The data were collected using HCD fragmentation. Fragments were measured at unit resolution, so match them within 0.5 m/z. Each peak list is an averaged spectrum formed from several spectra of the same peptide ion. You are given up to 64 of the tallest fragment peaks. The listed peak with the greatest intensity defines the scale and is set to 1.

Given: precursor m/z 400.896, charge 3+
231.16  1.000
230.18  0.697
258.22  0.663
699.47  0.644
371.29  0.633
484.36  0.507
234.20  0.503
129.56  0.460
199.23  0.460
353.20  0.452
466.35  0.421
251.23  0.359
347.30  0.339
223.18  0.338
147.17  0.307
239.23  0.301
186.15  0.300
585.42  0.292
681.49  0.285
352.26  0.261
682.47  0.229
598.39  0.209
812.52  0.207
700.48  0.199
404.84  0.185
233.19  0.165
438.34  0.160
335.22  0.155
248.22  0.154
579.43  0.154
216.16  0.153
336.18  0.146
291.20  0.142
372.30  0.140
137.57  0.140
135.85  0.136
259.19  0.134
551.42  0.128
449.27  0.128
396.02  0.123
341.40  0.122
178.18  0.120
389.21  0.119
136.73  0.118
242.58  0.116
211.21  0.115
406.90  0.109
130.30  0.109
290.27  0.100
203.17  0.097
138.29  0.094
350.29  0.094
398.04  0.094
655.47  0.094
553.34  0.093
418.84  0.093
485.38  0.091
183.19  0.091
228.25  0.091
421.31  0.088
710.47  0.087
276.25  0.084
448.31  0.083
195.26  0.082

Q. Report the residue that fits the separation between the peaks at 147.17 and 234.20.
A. The gap equals 87.03 and corresponds to serine (S), which has a residue mass of 87.03.

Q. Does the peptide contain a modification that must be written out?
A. No, none.

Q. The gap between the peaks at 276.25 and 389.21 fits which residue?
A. Gap of 112.96 observed, consistent with residue mass 113.08 for leucine or isoleucine (L/I).

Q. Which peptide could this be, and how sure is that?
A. QFLLNTHISK (99%)

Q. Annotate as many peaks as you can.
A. 258.22 [b2-H2O] | 699.47 [y6] | 371.29 [b3-H2O] | 484.36 [y4] | 234.20 [y2] | 347.30 [y3] | 147.17 [y1] | 585.42 [y5] | 598.39 [b5-H2O] | 812.52 [y7] | 700.48 [y6 iso1] | 248.22 [a2] | 216.16 [y2-H2O] | 389.21 [b3] | 406.90 [y7²⁺] | 350.29 [y6²⁺ or b6-H2O²⁺] | 276.25 [b2]